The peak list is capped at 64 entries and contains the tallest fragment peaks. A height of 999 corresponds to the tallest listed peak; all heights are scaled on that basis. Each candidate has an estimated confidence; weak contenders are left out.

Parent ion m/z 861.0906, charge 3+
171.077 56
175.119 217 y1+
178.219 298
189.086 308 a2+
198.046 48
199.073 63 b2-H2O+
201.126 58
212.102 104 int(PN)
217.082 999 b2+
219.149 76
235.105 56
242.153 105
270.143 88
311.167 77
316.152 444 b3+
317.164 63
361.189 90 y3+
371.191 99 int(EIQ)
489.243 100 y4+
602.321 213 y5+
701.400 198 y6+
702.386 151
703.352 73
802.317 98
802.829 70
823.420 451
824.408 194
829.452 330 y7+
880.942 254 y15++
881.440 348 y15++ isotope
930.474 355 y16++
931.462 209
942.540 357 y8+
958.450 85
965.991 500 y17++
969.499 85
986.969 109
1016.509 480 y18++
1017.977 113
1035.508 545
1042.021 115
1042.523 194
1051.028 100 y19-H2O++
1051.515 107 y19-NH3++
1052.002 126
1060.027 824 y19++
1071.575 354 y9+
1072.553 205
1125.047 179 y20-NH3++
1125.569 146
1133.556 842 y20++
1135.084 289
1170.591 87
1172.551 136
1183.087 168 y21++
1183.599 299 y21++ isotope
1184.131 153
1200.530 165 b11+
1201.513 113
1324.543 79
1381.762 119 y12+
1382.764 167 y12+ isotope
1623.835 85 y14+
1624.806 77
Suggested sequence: SEVFSTAVDNQPNVEIQVLQGER, carrying a sodium ion in place of a proton (+21.982 Da) at an undetermined site
Posterior probability: 90%
Observed mass: 2580.250 Da

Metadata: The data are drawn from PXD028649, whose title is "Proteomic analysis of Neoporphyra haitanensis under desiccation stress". The sample analysed here came from Pyropia haitanensis. Sample conditions: material: thalli; treatment: desiccation to 5% relative water content. Protease used: trypsin. MS instrument: Orbitrap Fusion Lumos | fragmentation: HCD.